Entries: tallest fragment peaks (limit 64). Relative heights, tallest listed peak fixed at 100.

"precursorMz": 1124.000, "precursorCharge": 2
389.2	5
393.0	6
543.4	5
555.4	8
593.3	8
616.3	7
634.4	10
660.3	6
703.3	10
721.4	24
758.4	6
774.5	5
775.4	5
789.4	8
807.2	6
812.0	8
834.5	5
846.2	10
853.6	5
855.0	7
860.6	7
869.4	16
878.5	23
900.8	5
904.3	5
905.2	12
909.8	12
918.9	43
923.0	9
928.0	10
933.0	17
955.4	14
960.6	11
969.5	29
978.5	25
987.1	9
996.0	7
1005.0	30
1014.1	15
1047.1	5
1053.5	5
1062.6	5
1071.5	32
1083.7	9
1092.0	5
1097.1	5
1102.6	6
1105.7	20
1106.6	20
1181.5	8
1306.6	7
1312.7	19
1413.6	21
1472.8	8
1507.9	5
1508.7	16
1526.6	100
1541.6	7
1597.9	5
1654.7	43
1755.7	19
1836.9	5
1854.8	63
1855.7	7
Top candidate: DVSENTEYDKMTIQTVTADS
Probability correct: 0.99
Other candidates: -
Formula: C92H147N23O40S | Residues whose order the peaks leave open: D1-E7, Y8-D9, M11-T12
Explained peaks:
m/z 393.0: y4
m/z 593.3: y6
m/z 703.3: y7-H2O
m/z 721.4: y7
m/z 758.4: b7-NH3
m/z 775.4: b7
m/z 834.5: y8
m/z 878.5: b15^2
m/z 918.9: b16-H2O^2
m/z 928.0: b16^2
m/z 978.5: b17^2
m/z 1014.1: b18^2
m/z 1053.5: b9
m/z 1071.5: b19^2
m/z 1181.5: b10
m/z 1413.6: b12
m/z 1472.8: y13
m/z 1508.7: b13-H2O
m/z 1526.6: b13
m/z 1654.7: b14
m/z 1755.7: b15
m/z 1836.9: b16-H2O
m/z 1854.8: b16
m/z 1855.7: b16 isotope

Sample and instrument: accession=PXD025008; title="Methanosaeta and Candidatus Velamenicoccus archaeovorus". Recorded for this sample: run type: fraction series; organism: Methanosaeta and Candidatus Velamenicoccus archaeovorus (enrichment culture); material: cells; medium: methanogenic medium with limonene as carbon source; fraction: gel slice 10. The peptides result from digestion with trypsin. Mass spectrometer LTQ Orbitrap Velos, fragmentation CID. Low-resolution MS/MS; allow 0.5 m/z on fragment masses.